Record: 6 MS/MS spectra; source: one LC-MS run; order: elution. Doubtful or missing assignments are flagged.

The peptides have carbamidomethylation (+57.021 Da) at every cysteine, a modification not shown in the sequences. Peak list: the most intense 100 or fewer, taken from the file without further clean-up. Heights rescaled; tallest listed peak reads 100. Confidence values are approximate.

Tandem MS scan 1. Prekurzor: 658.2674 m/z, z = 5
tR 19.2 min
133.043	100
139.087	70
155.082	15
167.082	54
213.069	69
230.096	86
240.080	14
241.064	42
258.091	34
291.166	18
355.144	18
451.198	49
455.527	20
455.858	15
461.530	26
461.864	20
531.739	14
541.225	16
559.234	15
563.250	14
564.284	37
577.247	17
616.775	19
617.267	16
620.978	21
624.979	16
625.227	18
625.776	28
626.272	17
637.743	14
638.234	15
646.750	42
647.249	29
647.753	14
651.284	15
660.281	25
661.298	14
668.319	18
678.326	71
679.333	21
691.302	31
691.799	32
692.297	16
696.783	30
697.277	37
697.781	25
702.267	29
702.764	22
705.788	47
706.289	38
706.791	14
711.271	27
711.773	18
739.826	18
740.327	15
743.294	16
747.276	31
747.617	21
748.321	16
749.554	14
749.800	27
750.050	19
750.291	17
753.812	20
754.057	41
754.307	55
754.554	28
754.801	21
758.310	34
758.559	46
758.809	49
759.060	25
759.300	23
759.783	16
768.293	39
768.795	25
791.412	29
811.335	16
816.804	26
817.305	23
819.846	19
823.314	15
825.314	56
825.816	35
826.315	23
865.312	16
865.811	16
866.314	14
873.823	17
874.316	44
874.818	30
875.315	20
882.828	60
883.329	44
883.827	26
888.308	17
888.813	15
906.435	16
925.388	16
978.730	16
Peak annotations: no ion series assigned
Top candidate: none found

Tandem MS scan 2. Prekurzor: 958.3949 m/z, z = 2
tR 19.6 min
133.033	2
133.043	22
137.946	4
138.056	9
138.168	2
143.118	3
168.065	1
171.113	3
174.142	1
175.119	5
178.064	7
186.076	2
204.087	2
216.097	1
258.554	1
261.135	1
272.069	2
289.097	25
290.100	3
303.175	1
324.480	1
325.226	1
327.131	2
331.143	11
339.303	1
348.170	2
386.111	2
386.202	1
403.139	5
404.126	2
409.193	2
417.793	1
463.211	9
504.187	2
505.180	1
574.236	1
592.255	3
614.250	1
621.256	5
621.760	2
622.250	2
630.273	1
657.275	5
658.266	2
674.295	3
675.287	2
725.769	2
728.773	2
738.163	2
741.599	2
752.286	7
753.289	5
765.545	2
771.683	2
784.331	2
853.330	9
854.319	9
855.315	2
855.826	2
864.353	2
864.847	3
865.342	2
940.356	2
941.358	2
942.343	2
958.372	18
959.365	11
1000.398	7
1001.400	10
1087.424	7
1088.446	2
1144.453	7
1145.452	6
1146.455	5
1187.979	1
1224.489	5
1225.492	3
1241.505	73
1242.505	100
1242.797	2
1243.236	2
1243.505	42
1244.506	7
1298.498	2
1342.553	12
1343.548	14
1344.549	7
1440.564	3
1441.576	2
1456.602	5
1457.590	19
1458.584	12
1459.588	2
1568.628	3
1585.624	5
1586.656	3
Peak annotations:
175.119  y(1) +R
303.175  y(2) +Q
463.211  y(3) +C
592.255  y(4) +E
752.286  y(5) +C
853.330  y(6) +T
1000.398  y(7) +F
1087.424  y(8) +S
1144.453  y(9) +G
1241.505  y(10) +P
621.256  y(10)++
1342.553  y(11) +T
1457.590  y(12) +N[Deamidated]
1585.624  y(13) +Q
171.113  b(2) +GI
331.143  b(3) +C
574.236  b(5) +QN[Deamidated]
675.287  b(6) +T
1224.489  y(10)-NH3
1440.564  y(12)-NH3
1568.628  y(13)-NH3
784.331  y(13)-H2O++
657.275  b(6)-H2O
143.118  a(2)
289.097  int. CQ
404.126  int. CQN[Deamidated]
133.043  Imm-C(cam)
290.100  int. CQ iso1
621.760  y(10)++ iso1
753.289  y(5) iso1
1145.452  y(9) iso1
1146.455  y(9) iso2
1225.492  y(10)-NH3 iso1
1242.505  y(10) iso1
1243.505  y(10) iso2
1244.506  y(10) iso3
1343.548  y(11) iso1
1344.549  y(11) iso2
1441.576  y(12)-NH3 iso1
1458.584  y(12) iso1
1459.588  y(12) iso2
Top candidate: GICQN[Deamidated]TPGSFTCECQR (95%)
Protein match: Fibrillin-1 (FBN1, P35555)

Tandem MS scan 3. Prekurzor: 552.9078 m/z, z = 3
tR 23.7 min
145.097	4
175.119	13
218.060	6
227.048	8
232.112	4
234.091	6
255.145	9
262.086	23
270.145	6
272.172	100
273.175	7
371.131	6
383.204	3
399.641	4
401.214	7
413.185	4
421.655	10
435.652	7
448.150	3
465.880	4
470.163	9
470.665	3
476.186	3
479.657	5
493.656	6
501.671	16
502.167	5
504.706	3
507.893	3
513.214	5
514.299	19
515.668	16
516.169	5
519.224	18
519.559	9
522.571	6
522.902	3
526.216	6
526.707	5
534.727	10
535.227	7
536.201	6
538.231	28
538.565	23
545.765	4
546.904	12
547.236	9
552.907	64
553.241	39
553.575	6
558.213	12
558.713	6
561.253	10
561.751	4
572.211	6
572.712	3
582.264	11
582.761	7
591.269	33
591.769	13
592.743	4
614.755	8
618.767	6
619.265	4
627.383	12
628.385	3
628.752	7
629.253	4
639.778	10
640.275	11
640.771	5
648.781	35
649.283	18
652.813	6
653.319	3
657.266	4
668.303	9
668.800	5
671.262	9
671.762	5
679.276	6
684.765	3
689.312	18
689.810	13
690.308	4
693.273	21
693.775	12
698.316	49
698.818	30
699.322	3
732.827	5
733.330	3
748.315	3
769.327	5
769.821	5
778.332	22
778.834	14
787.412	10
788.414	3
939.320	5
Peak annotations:
175.119  y(1) +R
272.172  y(2) +P
401.214  y(3) +E
514.299  y(4) +L
627.383  y(5) +L
787.412  y(6) +C
534.727  y(8)++ +NE[Cation:Ca]
591.269  y(9)++ +I
648.781  y(10)++ +D
698.316  y(11)++ +V
465.880  y(11)+++
778.332  y(12)++ +C
519.224  y(12)+++
262.086  b(2) +TC
476.186  b(4) +VD
255.145  y(2)-NH3
383.204  y(3)-H2O
526.216  y(8)-NH3++
582.264  y(9)-H2O++
639.778  y(10)-H2O++
640.275  y(10)-NH3++
689.312  y(11)-H2O++
769.327  y(12)-H2O++
234.091  a(2)
546.904  prec-H2O+++
552.907  prec+++
273.175  y(2) iso1
519.559  y(12)+++ iso1
535.227  y(8)++ iso1
547.236  prec-H2O+++ iso1
553.241  prec+++ iso1
553.575  prec+++ iso2
582.761  y(9)-H2O++ iso1
591.769  y(9)++ iso1
628.385  y(5) iso1
649.283  y(10)++ iso1
689.810  y(11)-H2O++ iso1
690.308  y(11)-H2O++ iso2
698.818  y(11)++ iso1
699.322  y(11)++ iso2
778.834  y(12)++ iso1
788.414  y(6) iso1
Top candidate: TCVDINECLLEPR with a calcium ion in place of two protons (+37.947 Da); the site is not settled (90%)
Protein match: Fibrillin-1 (FBN1, P35555)

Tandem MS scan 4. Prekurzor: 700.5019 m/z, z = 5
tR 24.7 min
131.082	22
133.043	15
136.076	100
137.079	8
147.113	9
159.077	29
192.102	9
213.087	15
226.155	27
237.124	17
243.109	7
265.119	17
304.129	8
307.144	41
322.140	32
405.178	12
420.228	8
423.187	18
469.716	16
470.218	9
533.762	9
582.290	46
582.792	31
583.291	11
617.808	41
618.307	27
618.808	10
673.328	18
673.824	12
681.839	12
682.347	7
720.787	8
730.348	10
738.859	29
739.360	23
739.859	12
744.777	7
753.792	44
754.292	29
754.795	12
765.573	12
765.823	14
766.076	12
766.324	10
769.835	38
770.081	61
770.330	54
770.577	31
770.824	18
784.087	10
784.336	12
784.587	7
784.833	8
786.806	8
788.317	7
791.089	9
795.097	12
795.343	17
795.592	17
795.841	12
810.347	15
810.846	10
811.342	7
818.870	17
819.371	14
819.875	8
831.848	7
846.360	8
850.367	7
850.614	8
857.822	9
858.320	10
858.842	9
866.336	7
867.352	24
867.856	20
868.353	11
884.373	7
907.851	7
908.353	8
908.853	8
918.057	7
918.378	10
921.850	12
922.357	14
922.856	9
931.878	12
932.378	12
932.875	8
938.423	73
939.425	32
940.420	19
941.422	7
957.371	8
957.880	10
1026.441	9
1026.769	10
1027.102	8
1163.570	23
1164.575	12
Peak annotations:
147.113  y(1) +K
307.144  y(2) +C
420.228  y(3) +I
938.423  y(7)
469.716  y(7)++
533.762  y(8)++ +K
1163.570  y(9) +P
582.290  y(9)++
617.808  y(10)++ +A
681.839  y(11)++ +Q
738.859  y(12)++ +N
818.870  y(13)++ +C
159.077  b(2) +TG
322.140  b(3) +Y
423.187  b(4) +T
673.328  y(11)-NH3++
304.129  b(3)-H2O
405.178  b(4)-H2O
730.348  b(7)-H2O
131.082  a(2)
213.087  int. PD
226.155  int. PK
237.124  int. YT-CO
243.109  int. NQ
265.119  int. YT
133.043  Imm-C(cam)
136.076  Imm-Y
137.079  Imm-Y iso1
470.218  y(7)++ iso1
582.792  y(9)++ iso1
583.291  y(9)++ iso2
618.307  y(10)++ iso1
618.808  y(10)++ iso2
673.824  y(11)-NH3++ iso1
739.360  y(12)++ iso1
739.859  y(12)++ iso2
819.371  y(13)++ iso1
819.875  y(13)++ iso2
939.425  y(7) iso1
940.420  y(7) iso2
941.422  y(7) iso3
1164.575  y(9) iso1
Top candidate: TGYTPDITGTSCVDLNECNQAPKPCNFICK + a calcium ion in place of two protons (+37.947 Da) (site open) (90%)
Protein match: Fibrillin-1 (FBN1, P35555)

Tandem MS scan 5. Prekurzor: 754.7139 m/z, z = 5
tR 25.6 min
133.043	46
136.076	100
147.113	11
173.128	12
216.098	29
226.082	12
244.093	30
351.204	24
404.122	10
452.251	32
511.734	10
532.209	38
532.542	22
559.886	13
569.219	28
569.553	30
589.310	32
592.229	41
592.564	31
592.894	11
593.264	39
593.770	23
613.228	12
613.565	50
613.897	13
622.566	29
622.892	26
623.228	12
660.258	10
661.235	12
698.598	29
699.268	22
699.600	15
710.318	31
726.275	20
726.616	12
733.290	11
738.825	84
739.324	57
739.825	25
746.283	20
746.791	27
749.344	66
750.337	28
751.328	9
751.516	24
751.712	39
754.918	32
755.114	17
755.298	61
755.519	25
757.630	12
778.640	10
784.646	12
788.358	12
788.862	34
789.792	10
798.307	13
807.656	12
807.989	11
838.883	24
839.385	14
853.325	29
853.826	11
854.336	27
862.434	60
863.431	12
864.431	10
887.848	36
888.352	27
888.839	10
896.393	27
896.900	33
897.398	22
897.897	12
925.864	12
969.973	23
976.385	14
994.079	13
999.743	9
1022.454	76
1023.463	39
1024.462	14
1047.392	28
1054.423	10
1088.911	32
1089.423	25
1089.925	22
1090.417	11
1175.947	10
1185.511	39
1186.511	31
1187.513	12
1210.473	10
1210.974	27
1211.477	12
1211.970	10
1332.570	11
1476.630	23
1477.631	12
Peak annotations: no ion series assigned
Top candidate: unidentified

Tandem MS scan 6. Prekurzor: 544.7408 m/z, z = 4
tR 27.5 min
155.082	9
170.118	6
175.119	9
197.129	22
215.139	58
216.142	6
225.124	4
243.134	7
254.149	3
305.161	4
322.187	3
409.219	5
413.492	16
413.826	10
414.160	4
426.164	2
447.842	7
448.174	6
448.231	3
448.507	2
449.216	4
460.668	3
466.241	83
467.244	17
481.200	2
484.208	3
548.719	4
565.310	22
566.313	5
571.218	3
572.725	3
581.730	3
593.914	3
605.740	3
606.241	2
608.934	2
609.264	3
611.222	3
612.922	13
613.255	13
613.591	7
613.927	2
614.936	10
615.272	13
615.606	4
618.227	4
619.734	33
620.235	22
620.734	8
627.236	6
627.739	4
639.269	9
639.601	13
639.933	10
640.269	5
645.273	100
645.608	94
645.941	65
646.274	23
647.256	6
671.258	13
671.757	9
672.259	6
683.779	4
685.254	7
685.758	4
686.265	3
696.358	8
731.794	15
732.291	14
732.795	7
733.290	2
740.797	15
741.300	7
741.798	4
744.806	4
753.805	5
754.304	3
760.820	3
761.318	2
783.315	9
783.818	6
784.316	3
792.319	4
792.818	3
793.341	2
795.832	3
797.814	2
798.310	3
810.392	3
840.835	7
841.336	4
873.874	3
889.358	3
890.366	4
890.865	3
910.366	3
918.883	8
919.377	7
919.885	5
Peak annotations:
175.119  y(1) +R
322.187  y(2) +F
409.219  y(3) +S
466.241  y(4) +G
565.310  y(5) +V
696.358  y(6) +M
810.392  y(7) +N
760.820  y(13)++
840.835  y(14)++ +C
890.366  y(15)++ +V
918.883  y(16)++ +G
484.208  y(17)++++ +P
243.134  b(2) +EI
305.161  y(2)-NH3
448.231  y(4)-H2O
449.216  y(4)-NH3
910.366  y(16)-NH3++
225.124  b(2)-H2O
215.139  a(2)
254.149  int. PGV
216.142  a(2) iso1
467.244  y(4) iso1
566.313  y(5) iso1
761.318  y(13)++ iso1
841.336  y(14)++ iso1
890.865  y(15)++ iso1
919.377  y(16)++ iso1
919.885  y(16)++ iso2
Top candidate: EIPGVCENGVCINMVGSFR plus a potassium ion in place of a proton (+37.956 Da), site not determined (90%)
Protein match: Fibrillin-1 (FBN1, P35555)

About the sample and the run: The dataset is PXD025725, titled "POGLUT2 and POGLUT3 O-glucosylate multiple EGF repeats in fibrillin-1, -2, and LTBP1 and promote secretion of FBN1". Species sampled: Homo sapiens. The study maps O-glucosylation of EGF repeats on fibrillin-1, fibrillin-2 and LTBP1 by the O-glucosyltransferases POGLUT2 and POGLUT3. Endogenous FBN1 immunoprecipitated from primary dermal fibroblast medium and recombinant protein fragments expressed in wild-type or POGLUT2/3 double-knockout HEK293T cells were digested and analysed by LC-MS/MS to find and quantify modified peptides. Purified proteins reduced (TCEP/urea), alkylated with iodoacetamide, trypsin digested, ZipTip C18 desalted; nano-LC on EasySpray PepMap C18, 30 min gradient, Q Exactive positive mode, top-10 HCD DDA. The sample: strain: HEK293T; material: recombinant protein purified from conditioned medium; genotype: wild type; protein: FBN1 C-terminal fragment. Digestion: trypsin. Note that the data were acquired on Q Exactive with HCD fragmentation.